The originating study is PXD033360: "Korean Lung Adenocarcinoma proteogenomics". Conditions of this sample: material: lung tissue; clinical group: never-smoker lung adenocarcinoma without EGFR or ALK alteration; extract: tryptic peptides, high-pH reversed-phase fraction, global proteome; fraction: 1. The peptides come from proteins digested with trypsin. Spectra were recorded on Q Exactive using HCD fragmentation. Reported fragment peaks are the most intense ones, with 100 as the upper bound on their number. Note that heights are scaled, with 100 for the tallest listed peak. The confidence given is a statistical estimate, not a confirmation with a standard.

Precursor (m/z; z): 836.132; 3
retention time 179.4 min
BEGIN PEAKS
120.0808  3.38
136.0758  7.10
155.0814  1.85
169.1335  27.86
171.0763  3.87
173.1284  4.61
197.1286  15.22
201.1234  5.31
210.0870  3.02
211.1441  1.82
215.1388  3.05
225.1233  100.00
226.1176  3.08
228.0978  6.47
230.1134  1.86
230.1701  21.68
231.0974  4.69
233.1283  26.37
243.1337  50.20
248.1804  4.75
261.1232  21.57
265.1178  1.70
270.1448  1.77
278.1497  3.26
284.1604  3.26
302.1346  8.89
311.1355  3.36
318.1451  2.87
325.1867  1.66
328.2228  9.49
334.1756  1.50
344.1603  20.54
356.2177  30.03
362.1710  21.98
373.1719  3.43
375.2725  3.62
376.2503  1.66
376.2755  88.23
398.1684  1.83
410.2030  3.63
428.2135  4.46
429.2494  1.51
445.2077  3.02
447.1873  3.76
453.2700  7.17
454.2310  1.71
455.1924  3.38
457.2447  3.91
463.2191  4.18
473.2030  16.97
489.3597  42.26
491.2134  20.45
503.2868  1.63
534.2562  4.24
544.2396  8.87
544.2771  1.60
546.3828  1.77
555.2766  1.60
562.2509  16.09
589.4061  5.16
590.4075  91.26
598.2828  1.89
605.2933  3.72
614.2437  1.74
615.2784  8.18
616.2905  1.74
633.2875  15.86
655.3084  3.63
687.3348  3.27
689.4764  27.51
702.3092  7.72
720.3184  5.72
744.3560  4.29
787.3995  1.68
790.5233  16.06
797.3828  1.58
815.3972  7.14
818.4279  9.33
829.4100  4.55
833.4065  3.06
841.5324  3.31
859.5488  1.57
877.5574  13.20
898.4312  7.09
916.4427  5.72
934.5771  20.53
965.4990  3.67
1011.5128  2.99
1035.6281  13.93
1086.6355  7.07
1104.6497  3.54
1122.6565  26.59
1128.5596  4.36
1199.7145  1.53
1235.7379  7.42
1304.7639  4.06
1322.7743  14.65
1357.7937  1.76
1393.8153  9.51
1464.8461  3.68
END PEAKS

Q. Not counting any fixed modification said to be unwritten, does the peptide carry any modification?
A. Yes, it has acetylation on the N-terminus and a TMT 6/10/11-plex tag on K22.

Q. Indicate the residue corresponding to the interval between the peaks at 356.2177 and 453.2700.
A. The spacing of 97.0523 matches proline (P), whose residue mass is 97.0528.

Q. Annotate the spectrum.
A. {"y1 +K(tmt)": 376.2755, "y2 +I": 489.3597, "y3 +T": 590.4075, "y4 +V": 689.4764, "y5 +T": 790.5233, "y6 +S": 877.5574, "y7 +G": 934.5771, "y8 +T": 1035.6281, "y9 +S": 1122.6565, "y10 +L": 1235.7379, "y11 +S": 1322.7743, "y12 +A": 1393.8153, "y13 +A": 1464.8461, "b2 +(ac)-SL": 243.1337, "b3 +L": 356.2177, "b4 +P": 453.2700, "y6-H2O": 859.5488, "y9-H2O": 1104.6497, "y11-H2O": 1304.7639, "b2-H2O": 225.1233, "a2": 215.1388, "a3": 328.2228, "internal PV-CO": 169.1335, "internal SL-CO": 173.1284, "internal PV": 197.1286, "internal SL": 201.1234, "internal LP": 211.1441, "internal AAS": 230.1134, "internal TE": 231.0974, "internal PY-CO": 233.1283, "internal PY": 261.1232, "internal YT": 265.1178, "internal TEA": 302.1346, "internal PYT-H2O": 344.1603, "internal PYT": 362.1710, "internal TEAA": 373.1719, "internal PVPY": 457.2447, "internal PYTE": 491.2134, "internal PYTEA": 562.2509, "internal PYTEAA": 633.2875, "internal PVPYTE": 687.3348, "imm Y": 136.0758, "cleaved tag": 230.1701}

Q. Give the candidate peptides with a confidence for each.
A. (ac)-SLLPVPYTEAASLSTGSTVTIK(tmt)
Match probability: 99%

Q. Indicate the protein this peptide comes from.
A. Galectin-10 (CLC, Q05315), residues 2 to 23.

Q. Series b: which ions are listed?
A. b2, b3 and b4.